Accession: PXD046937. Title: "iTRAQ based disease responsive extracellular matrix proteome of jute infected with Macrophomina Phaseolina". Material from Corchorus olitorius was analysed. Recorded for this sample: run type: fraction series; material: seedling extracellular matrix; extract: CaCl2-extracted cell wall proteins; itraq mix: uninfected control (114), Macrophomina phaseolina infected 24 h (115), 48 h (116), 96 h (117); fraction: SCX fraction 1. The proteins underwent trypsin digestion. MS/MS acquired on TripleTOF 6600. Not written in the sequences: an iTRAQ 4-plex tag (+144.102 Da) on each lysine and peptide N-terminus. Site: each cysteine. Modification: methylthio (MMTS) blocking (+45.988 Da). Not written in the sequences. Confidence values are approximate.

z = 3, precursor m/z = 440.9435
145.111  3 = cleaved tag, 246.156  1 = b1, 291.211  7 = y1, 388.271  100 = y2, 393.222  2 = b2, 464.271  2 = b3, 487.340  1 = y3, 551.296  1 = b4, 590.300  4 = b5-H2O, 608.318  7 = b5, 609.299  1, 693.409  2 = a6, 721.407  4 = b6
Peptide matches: {"TFASGIIVPK": "99%"}
Monoisotopic mass: 1319.8057 Da | Precursor mass error: +2.3 ppm | Explained intensity: 99% | Precursor neutral mass: 1319.809 Da | Stretches of unproven order: none